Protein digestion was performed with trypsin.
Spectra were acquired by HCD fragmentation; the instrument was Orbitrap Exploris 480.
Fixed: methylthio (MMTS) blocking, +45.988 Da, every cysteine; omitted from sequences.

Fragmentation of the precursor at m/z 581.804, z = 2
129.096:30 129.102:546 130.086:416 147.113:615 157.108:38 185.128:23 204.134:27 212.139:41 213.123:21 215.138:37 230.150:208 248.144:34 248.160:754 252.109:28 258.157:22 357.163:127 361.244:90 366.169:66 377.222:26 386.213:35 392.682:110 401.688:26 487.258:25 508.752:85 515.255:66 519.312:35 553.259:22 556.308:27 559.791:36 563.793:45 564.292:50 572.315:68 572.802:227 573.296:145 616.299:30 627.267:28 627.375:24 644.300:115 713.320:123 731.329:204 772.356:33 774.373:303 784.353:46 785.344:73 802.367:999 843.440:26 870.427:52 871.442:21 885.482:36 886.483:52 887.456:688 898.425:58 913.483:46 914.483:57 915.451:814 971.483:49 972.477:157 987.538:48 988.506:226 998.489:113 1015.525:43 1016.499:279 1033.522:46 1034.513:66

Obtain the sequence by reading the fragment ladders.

For precursor m/z 581.804 and charge 2+: neutral mass 1161.593 Da.

The y series goes from the C-terminus, and its starting value is water plus a proton (19.018):
y1 147.113: +128.095 = K
y2 248.160: +101.047 = T
y3 361.244: +113.084 = L/I
y5 519.312: +158.068 = perhaps A + S, or G + T (order unknown)
Last y ion to whole peptide (MH+): 643.29 = a gap, left open

Beginning at a proton (1.007), read the b ions from the N-terminus:
b2 258.157: +257.150 = perhaps E + K, or R + T (order unknown)
b3 386.213: +128.056 = Q
b4 515.255: +129.042 = E
b5 644.300: +129.045 = E
b6 731.329: +87.029 = S
b7 802.367: +71.038 = A
b8 915.451: +113.084 = L/I
b9 1016.499: +101.048 = T
Remainder from the last b ion to MH+ minus water: 128.09 = K

Partial sequence: {257.150}QEESALTK. L is written for L/I.

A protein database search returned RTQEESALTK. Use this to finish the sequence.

The gap of 257.150 is RT, calculated 257.149.
Whole peptide: calculated 1161.599 Da, measured 1161.593.

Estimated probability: 99%
Annotation:
129.102 y1-18
130.086 y1-17
147.113 y1
185.128 internal-AL
215.138 internal-LT
230.150 y2-18
248.160 y2
258.157 b2
357.163 b6-18^2+
361.244 y3
366.169 b6^2+
386.213 b3
392.682 b7-18^2+
401.688 b7^2+
487.258 a4
508.752 b9^2+
515.255 b4
519.312 y5
572.802 parent-18^2+
573.296 parent-17^2+
616.299 a5
627.267 b5-17
644.300 b5
713.320 b6-18
731.329 b6
774.373 a7
784.353 b7-18
785.344 b7-17
802.367 b7
887.456 a8
898.425 b8-17
915.451 b8
988.506 a9
998.489 b9-18
1016.499 b9